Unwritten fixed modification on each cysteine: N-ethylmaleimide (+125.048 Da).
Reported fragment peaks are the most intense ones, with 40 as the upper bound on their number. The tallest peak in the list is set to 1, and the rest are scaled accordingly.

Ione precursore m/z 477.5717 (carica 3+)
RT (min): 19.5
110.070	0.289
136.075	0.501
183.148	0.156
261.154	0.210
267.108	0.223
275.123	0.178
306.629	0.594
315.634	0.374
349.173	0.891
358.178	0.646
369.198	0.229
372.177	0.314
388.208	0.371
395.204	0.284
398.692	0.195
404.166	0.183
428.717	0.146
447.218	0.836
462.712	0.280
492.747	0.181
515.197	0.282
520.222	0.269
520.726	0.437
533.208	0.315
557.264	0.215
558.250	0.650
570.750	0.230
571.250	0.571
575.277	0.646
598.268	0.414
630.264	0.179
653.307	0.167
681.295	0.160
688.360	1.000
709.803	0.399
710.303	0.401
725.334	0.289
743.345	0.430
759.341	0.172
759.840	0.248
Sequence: EHHEPIIQGEGGK, probability 0.50 or EHHEPILQGEGGK, probability 0.50
Leucine and isoleucine cannot be told apart here.
Observed mass: 1429.693 Da
Peak assignments (top candidate): 261.154 is y3 | 447.218 is y5 | 575.277 is y6 | 688.360 is y7 | 267.108 is b2 | 404.166 is b3 | 533.208 is b4 | 630.264 is b5 | 315.634 is b5²⁺ | 743.345 is b6 | 372.177 is b6²⁺ | 428.717 is b7²⁺ | 492.747 is b8²⁺ | 557.264 is y6-H2O | 558.250 is y6-NH3 | 515.197 is b4-H2O | 306.629 is b5-H2O²⁺ | 725.334 is b6-H2O | 275.123 is int HH | 110.070 is immonium H

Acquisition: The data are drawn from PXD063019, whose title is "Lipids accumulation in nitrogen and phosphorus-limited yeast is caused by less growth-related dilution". The study's record names Yarrowia lipolytica and Rhodotorula toruloides. Experimental condition: strain: IFO0880; material: cells; method: label-free data-dependent acquisition, Orbitrap Fusion Lumos. The peptides come from proteins digested with trypsin. MS2 fragmentation method: HCD.